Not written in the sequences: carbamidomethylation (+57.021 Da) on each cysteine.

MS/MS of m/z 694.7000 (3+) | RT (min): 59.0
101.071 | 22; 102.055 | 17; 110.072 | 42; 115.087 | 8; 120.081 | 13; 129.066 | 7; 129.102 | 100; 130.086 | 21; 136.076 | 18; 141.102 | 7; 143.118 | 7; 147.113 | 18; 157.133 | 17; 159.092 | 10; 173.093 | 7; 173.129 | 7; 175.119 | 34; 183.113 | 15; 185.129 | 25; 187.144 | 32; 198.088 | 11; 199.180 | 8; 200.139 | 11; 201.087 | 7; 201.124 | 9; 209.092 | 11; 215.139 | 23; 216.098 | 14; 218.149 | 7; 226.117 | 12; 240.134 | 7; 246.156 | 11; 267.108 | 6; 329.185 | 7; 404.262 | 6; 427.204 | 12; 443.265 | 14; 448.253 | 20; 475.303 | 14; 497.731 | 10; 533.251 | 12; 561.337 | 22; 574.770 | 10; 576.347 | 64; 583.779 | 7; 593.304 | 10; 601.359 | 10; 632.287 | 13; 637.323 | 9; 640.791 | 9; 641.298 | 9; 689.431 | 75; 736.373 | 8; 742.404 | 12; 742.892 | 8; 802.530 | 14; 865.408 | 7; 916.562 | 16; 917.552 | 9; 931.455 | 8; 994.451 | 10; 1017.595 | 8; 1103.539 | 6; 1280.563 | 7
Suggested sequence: NKQHEVEEATNILTATRK
Confidence in the match: almost certain
Formula: C87H148N28O31 | Theoretical neutral mass: 2081.0865 Da | Precursor error: -4.0 ppm | Matched intensity: 52% | Cleavages seen: 11 of 17 | Precursor neutral mass: 2081.078 Da
What each peak is: [(147.113, "y(1)"), (404.262, "y(3)"), (475.303, "y(4)"), (576.347, "y(5)"), (689.431, "y(6)"), (802.530, "y(7)"), (916.562, "y(8)"), (1017.595, "y(9)"), (736.373, "b(6)"), (865.408, "b(7)"), (994.451, "b(8)"), (497.731, "b(8) 2+"), (533.251, "b(9) 2+"), (583.779, "b(10) 2+"), (1280.563, "b(11)"), (640.791, "b(11) 2+"), (129.102, "y(1)-H2O"), (130.086, "y(1)-NH3"), (226.117, "b(2)-NH3"), (574.770, "b(10)-H2O 2+"), (632.287, "b(11)-NH3 2+"), (101.071, "immonium Q"), (102.055, "immonium E"), (110.072, "immonium H"), (641.298, "b(11) 2+ 13C")]

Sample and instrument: The sample is from Homo sapiens. Recorded for this sample: material: peripheral blood mononuclear cells; treatment: untreated control; extract: cytoplasmic proteins; method: LC-MS/MS, Q Exactive. The peptides result from digestion with trypsin. The method of fragmentation was HCD.